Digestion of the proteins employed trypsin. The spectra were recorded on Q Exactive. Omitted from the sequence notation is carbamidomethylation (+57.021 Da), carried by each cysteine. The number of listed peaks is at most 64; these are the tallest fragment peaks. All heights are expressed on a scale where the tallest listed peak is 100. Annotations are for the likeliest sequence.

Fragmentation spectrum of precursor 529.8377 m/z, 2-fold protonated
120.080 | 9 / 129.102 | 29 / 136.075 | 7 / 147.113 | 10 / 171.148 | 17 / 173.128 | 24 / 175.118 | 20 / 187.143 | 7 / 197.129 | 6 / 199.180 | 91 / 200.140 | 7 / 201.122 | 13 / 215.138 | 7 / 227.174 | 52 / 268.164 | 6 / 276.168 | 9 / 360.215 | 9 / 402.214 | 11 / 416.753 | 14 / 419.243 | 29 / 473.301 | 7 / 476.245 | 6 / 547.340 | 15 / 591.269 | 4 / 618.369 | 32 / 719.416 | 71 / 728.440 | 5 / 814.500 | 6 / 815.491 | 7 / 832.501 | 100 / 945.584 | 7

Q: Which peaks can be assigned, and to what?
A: 175.12: y1 +R; 618.37: y5; 719.42: y6 +T; 360.22: y6++; 832.50: y7 +L; 416.75: y7++; 945.58: y8 +I; 227.17: b2 +II; 402.21: y3-NH3; 199.18: a2; 187.14: LT-CO internal; 197.13: LT-H2O internal; 200.14: AK internal; 215.14: LT internal; 120.08: imm. F

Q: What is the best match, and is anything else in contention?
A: IILTAKPFR, 0.99

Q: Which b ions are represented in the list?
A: b2.

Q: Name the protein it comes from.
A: Glucosidase II alpha subunit (Ganab, D3ZAN3), residues 149 to 157.

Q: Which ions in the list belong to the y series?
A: y1, y5, y6, y7 and y8.

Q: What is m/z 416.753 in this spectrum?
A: Ion: y7++. m/z: 416.753. Corresponds to the last 7 residues (LTAKPFR), charge 2+.